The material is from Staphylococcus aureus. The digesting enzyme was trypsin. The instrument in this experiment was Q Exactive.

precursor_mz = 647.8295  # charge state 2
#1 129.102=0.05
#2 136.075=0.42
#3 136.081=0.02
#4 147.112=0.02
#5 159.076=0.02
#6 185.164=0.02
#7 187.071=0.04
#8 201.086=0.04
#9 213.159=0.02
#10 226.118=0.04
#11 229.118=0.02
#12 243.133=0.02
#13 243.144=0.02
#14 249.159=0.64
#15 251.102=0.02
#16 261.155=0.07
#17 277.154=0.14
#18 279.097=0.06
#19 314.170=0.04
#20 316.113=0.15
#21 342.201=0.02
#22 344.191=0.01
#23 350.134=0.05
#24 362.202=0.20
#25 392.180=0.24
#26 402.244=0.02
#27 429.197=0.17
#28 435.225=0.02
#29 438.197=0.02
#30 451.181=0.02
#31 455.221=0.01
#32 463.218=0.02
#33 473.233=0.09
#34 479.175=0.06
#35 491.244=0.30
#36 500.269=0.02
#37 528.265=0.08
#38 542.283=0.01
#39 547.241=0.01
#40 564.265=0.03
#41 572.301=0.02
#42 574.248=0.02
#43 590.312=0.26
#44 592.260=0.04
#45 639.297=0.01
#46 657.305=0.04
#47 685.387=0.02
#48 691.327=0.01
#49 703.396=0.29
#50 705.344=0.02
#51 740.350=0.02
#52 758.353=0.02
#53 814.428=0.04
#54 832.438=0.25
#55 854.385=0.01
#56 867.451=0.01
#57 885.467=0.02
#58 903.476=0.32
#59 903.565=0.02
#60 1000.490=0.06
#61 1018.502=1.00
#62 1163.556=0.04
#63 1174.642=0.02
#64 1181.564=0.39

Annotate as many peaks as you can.
y9 (1018.50), a2 (249.16), imm. Y (136.08), y10 (1181.56), y8 (903.48), y4 (491.24), y6 (703.40), y5 (590.31), y7 (832.44), b3 (392.18), y3 (362.20), int(DAEL) (429.20), int(DAE) (316.11), b2 (277.15), y4-H2O (473.23), y2 (261.16), int(YDAE) (479.18), y9-H2O (1000.49), int(YD) (279.10), y1-H2O (129.10), int(YDA) (350.13), b5 (592.26), int(DA) (187.07), int(AEL) (314.17), int(AE) (201.09), y7-H2O (814.43), y10-H2O (1163.56), a5 (564.27), int(YD-CO) (251.10), int(EL) (243.13), b4 (463.22), int(DA-CO) (159.08), int(VE) (229.12), int(ELV) (342.20), y1 (147.11), y6-H2O (685.39), b6 (705.34), a4 (435.23), int(LV) (213.16), y5-H2O (572.30), int(LV-CO) (185.16), y8-H2O (885.47), y2-H2O (243.14), b5-H2O (574.25), y3-H2O (344.19)

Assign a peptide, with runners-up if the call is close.
IYDAELVETNK, probability 99%

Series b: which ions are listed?
b2, b3, b4, b5 and b6.